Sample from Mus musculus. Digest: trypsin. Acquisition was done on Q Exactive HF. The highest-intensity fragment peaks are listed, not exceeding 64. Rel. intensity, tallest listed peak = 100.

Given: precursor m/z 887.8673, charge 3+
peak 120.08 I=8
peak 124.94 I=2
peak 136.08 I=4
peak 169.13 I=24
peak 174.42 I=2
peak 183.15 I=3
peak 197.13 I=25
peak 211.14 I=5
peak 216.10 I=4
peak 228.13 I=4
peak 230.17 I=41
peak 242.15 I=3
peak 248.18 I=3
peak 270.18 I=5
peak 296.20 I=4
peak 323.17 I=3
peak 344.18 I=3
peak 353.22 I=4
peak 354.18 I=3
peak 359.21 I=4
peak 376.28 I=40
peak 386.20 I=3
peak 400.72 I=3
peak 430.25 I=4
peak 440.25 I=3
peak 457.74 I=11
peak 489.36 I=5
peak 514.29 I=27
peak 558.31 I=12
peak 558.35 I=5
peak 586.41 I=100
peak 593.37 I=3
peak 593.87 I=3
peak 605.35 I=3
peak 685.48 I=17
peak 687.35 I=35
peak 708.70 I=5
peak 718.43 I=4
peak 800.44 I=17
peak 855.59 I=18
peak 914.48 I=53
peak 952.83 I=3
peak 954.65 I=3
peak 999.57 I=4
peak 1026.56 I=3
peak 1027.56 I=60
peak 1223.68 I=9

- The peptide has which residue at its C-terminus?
  That is lysine (K).

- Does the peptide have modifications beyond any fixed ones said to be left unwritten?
  Yes, report a TMT 6/10/11-plex tag on the N-terminus and a TMT 6/10/11-plex tag on K21.

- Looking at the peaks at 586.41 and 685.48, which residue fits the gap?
  gap=99.07; residue=valine (V); residue mass=99.07

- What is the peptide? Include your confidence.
  - (+229.16)-EAQELNLPVVGSQLVGLVPLK(+229.16) (near certain, 99%)

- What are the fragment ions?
  169.13 -> internal-PV-CO; 183.15 -> internal-LP-CO; 197.13 -> internal-PV; 211.14 -> internal-LP; 216.10 -> internal-SQ; 228.13 -> internal-LN; 230.17 -> tag ion; 242.15 -> internal-QL; 270.18 -> internal-LVG; 296.20 -> internal-PVV; 353.22 -> internal-PVVG; 359.21 -> b1; 376.28 -> y1; 386.20 -> internal-GSQL; 430.25 -> b2; 440.25 -> internal-PVVGS; 489.36 -> y2; 558.31 -> b3; 586.41 -> y3; 685.48 -> y4; 687.35 -> b4; 800.44 -> b5; 855.59 -> y6; 914.48 -> b6; 954.65 -> y7; 999.57 -> a7; 1027.56 -> b7; 1223.68 -> b9

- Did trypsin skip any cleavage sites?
  None present.

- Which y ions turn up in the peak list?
  y1, y2, y3, y4, y6 and y7.

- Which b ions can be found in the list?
  b1, b2, b3, b4, b5, b6, b7 and b9.